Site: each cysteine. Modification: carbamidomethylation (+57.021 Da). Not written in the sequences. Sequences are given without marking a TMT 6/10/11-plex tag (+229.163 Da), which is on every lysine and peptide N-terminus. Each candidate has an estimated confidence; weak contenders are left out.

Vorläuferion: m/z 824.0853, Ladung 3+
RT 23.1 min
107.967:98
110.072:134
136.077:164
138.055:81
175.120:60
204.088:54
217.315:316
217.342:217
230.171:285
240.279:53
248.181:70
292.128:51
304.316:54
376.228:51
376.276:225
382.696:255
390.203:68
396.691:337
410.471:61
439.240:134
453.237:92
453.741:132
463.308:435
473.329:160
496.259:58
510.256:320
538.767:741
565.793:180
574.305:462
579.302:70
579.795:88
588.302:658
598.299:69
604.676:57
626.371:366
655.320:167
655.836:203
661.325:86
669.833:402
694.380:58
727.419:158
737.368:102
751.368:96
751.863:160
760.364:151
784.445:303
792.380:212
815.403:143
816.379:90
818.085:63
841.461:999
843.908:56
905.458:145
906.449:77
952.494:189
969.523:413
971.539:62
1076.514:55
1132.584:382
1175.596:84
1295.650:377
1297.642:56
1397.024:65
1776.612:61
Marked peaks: {"376.276": "y1", "463.308": "y2", "626.371": "y3", "727.419": "y4", "784.445": "y5", "841.461": "y6", "969.523": "y7", "1132.584": "y8", "1295.650": "y9", "390.203": "b1", "598.299": "b3", "655.320": "b4", "792.380": "b5", "396.691": "b5^2", "905.458": "b6", "453.237": "b6^2", "510.256": "b7^2", "538.767": "b8^2", "1175.596": "b9", "588.302": "b9^2", "669.833": "b10^2", "751.368": "b11^2", "815.403": "b12^2", "843.908": "b13^2", "952.494": "y7-NH3", "579.302": "b9-H2O^2", "579.795": "b9-NH3^2", "661.325": "b10-NH3^2", "818.085": "precursor-H2O^3", "292.128": "internal YQ", "110.072": "Imm-H", "136.077": "Imm-Y", "230.171": "cleaved tag", "751.863": "b11^2 isotope"}
Assignment: CHAGHLNGVYYQGGTYSK
ID confidence: 99%
Other contenders: none in contention
Formula: C104[13C]8H166N28[15N]2O31S
Error: +3.1 ppm
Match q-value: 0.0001
Organism: Rattus norvegicus
Precursor neutral mass: 2469.234 Da
Residues the ladder does not order: H2-A3

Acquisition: Sample source (organism): Rattus norvegicus. The sample: material: adenohypophysis; multiplexed conditions: negative control and GnRH (gonadorelin) treated. Enzyme: trypsin. MS instrument: Q Exactive HF | fragmentation: HCD.